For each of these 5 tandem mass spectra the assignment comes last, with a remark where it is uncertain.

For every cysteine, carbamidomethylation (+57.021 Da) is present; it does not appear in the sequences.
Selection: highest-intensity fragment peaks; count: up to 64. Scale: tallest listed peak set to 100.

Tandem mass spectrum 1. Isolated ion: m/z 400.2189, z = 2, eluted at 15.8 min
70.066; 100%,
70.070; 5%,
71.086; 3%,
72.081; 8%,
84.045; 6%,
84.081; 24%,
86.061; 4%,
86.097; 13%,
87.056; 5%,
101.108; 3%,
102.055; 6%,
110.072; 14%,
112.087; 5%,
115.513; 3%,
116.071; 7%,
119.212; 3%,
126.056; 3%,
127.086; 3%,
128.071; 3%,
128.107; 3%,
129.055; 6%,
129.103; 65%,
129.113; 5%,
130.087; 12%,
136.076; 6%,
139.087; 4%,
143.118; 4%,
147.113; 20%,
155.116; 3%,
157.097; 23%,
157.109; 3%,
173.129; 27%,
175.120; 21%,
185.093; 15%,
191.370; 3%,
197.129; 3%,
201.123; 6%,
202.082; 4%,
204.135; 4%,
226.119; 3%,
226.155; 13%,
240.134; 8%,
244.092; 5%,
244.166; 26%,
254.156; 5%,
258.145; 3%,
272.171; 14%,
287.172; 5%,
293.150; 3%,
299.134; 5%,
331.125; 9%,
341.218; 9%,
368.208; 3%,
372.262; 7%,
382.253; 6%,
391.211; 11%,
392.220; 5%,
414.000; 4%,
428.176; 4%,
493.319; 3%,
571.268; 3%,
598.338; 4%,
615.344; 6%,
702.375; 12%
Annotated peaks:
70.066	Imm-P
129.103	y1-H2O
244.166	y2
84.081	Imm-K-NH3
157.097	a2
147.113	y1
185.093	b2
226.155	y2-H2O
702.375	y6
130.087	y1-NH3
391.211	p-H2O(2+)
331.125	internal-SNE
372.262	y3
615.344	y5
102.055	Imm-E
84.045	Imm-E-H2O
299.134	b3
87.056	Imm-N
428.176	b4
101.108	Imm-K
Rank 1: PSNEKPK
Confidence in the match: secure

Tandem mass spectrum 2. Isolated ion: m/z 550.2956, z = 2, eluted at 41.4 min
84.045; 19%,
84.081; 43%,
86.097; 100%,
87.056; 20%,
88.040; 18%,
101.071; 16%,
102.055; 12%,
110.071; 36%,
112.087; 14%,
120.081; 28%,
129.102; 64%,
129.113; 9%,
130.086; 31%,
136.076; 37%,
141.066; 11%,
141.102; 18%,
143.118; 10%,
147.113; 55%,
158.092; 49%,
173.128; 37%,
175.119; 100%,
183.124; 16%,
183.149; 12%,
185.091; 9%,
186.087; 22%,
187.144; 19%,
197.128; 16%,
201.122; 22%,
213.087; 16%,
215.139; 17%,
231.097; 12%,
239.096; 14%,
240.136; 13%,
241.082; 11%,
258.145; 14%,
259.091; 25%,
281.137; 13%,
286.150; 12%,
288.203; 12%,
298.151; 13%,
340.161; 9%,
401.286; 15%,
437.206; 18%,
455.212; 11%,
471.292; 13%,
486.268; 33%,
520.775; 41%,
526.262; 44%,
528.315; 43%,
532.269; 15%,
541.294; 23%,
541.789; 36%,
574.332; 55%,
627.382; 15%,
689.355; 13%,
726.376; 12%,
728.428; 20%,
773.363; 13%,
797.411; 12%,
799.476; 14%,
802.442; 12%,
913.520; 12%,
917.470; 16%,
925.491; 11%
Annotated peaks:
175.119	y1
86.097	Imm-L/I
574.332	y5
158.092	y1-NH3
526.262	b4
541.789	p-NH3(2+)
541.294	p-H2O(2+)
84.045	Imm-Q-NH3
88.040	Imm-D
183.124	b1
917.470	y8
101.071	Imm-Q
112.087	Imm-R-NH3
689.355	y6
298.151	b2
286.150	y2-NH3
726.376	b6
797.411	b7
802.442	y7
129.113	Imm-R
Rank 1: (+26)-RDIDSLAQR
Confidence in the match: favoured

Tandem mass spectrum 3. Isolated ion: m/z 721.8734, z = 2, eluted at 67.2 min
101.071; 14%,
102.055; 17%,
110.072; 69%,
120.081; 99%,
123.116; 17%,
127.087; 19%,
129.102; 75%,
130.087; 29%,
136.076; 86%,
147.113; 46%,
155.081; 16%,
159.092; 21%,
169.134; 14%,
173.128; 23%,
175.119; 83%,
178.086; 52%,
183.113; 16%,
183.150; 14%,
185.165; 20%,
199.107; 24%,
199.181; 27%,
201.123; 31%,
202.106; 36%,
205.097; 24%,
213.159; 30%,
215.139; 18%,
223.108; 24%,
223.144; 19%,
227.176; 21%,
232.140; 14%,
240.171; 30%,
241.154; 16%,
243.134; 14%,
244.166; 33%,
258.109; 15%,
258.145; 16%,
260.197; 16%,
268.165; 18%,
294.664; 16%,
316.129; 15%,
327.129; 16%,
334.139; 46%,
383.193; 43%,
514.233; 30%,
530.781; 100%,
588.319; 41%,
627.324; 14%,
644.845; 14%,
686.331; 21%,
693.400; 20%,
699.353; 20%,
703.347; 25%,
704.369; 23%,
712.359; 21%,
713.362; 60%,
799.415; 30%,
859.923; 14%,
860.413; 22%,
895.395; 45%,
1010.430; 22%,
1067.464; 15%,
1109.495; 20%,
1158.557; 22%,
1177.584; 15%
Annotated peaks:
530.781	y8(2+)
175.119	y1
713.362	p-NH3(2+)
383.193	b3
588.319	y4
240.171	a2
514.233	b4
703.347	y5
1158.557	y9-NH3
127.087	a1
268.165	b2
102.055	Imm-E
155.081	b1
101.071	Imm-Q
Rank 1: (+26)-QLDMILDEQRR
Confidence in the match: probable

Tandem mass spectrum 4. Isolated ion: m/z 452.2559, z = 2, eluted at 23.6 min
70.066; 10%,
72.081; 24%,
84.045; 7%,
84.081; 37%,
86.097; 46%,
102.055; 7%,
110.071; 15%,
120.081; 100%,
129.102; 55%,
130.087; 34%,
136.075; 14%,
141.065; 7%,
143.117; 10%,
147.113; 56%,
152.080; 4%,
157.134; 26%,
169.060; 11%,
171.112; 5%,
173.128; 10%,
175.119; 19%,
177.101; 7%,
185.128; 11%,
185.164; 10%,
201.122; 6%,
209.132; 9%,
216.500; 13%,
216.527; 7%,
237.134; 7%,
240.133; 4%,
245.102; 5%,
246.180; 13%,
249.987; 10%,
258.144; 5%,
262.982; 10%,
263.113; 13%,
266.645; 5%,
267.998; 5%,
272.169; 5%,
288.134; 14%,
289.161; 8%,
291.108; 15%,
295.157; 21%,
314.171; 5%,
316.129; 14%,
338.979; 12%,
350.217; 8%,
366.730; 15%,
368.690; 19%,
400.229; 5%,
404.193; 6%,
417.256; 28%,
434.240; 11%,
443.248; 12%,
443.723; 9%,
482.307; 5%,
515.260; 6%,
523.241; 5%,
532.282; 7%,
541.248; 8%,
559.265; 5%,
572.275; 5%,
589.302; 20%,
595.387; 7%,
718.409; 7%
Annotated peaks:
147.113	y1
129.102	y1-H2O
86.097	Imm-L/I
84.081	Imm-K-NH3
130.087	y1-NH3
72.081	Imm-V
291.108	b2-H2O
110.071	Imm-H
366.730	y6(2+)
246.180	y2
443.248	p-H2O(2+)
350.217	internal-LHV
541.248	b4-H2O
595.387	y5
84.045	Imm-E-H2O
102.055	Imm-E
404.193	b3-H2O
482.307	y4
559.265	b4
Rank 1: (ac)-EHLHVVK
Confidence in the match: favoured

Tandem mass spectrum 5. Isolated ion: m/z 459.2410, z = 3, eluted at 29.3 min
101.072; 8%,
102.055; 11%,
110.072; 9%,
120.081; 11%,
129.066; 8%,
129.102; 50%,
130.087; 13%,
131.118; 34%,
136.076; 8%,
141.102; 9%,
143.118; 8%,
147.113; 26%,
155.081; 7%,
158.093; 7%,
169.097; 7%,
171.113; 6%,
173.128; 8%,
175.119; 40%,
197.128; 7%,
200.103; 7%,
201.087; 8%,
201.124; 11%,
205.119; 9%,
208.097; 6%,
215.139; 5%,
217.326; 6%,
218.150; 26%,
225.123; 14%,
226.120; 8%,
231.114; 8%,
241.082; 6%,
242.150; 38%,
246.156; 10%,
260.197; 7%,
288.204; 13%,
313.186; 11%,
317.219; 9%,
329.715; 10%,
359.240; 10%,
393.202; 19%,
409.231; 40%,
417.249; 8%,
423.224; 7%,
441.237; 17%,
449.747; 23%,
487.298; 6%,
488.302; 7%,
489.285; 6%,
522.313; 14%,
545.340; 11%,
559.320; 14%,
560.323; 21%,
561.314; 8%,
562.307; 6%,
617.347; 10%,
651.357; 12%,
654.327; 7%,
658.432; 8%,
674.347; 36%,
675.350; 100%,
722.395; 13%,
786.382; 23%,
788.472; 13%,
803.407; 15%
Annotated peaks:
409.231	y3
175.119	y1
522.313	y4
722.395	y6
651.357	y5
102.055	Imm-E
205.119	y3(2+)
110.072	Imm-H
141.102	a2
226.120	b3
101.072	Imm-Q
169.097	b2
158.093	y1-NH3
654.327	b8
Rank 1: APGAAGTQAELPHR
Confidence in the match: secure

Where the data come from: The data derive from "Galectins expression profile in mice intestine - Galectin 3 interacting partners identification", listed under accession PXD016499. The sample analysed here came from Mus musculus. Sample details: strain: C57BL/6; material: jejunum enterocytes. Enzyme: trypsin. Acquired with HCD fragmentation.